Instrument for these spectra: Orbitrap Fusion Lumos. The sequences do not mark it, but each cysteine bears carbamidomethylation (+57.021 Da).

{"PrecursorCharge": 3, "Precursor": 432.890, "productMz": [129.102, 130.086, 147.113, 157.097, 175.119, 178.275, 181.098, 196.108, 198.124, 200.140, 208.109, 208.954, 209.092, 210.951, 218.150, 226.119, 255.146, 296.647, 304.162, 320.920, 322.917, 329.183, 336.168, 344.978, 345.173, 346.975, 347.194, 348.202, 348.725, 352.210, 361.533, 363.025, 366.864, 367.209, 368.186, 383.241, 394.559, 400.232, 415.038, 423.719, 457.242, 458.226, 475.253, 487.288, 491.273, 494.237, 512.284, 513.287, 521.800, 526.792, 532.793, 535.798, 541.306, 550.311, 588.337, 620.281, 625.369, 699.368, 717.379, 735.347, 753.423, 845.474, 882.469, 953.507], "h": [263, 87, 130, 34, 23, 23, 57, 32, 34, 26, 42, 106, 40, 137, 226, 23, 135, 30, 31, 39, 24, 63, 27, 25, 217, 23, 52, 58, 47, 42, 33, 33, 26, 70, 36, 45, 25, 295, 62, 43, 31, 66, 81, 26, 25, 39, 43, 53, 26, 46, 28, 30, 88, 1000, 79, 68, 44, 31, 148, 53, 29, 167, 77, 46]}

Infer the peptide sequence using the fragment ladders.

The 3+ precursor ion, m/z 432.890, has neutral mass 1295.648 Da.

y series, reading in from the C-terminus, initial value water plus a proton (19.018):
y1 147.113: +128.095 = K
y2 218.150: +71.037 = A
y3 347.194: +129.044 = E
y4 475.253: +128.059 = Q
y5 588.337: +113.084 = L/I
y6 717.379: +129.042 = E
y7 845.474: +128.095 = K
Gap from the last y ion to MH+: 451.18 = a stretch of undetermined residues

Sequence with mass gaps: [gap 451.18]KELQEAK. L stands for leucine or isoleucine, which have the same mass.

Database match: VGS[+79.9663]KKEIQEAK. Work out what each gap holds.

VGS[+79.9663]K accounts for the 451.18 gap (calc. 451.183).
Whole peptide: calculated 1295.649 Da, measured 1295.648.

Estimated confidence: near certain, 99%
Ions assigned: 129.10 a2; 130.09 y1-NH3; 147.11 y1; 157.10 b2; 200.14 y2-H2O; 218.15 y2; 226.12 b3-H3PO4; 329.18 y3-H2O; 347.19 y3; 400.23 precursor-H3PO4^3; 457.24 y4-H2O; 458.23 y4-NH3; 475.25 y4; 487.29 y8^2; 491.27 b9-H3PO4^2; 521.80 y9-H3PO4^2; 526.79 b10-H3PO4^2; 550.31 y10-H3PO4^2; 588.34 y5; 699.37 y6-H2O; 717.38 y6; 845.47 y7